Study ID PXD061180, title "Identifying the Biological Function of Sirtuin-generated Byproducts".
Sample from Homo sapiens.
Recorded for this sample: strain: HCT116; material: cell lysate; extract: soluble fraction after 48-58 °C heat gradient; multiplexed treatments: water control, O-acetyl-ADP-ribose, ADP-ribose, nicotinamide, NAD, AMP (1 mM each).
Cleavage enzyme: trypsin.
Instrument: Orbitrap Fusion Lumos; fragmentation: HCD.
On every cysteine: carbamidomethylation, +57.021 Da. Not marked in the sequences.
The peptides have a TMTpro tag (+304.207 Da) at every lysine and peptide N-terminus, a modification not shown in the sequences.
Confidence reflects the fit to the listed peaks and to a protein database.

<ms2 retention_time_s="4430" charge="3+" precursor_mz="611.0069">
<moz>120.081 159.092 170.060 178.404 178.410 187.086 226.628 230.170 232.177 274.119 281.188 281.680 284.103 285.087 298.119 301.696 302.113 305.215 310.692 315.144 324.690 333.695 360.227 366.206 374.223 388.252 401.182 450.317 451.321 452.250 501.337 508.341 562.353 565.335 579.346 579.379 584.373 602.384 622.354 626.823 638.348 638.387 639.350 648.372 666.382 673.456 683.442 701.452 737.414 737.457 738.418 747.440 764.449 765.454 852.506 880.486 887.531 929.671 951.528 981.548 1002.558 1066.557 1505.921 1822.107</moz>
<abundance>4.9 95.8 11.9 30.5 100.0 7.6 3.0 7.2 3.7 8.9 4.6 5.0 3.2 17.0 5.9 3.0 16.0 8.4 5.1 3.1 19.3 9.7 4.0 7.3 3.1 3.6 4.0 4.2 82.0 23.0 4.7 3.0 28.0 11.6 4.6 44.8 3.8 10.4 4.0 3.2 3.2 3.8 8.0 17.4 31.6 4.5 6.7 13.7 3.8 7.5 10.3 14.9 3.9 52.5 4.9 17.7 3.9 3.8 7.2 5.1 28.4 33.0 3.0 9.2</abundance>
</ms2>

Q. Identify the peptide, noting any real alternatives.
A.
1) M(ox)LTVWDWQK (0.99)

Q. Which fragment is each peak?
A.
159.092 → W immonium
274.119 → internal WD-28
281.680 → y2-17^2+
302.113 → internal WD
305.215 → cleaved tag
315.144 → internal WQ
401.182 → internal VWD
451.321 → y1
452.250 → b1
501.337 → b2-64
562.353 → y2-17
565.335 → b2
579.379 → y2
602.384 → b3-64
638.387 → a3
648.372 → b3-18
666.382 → b3
701.452 → b4-64
737.457 → a4
747.440 → b4-18
765.454 → b4
880.486 → y4
887.531 → b5-64
951.528 → b5
1002.558 → b6-64
1066.557 → b6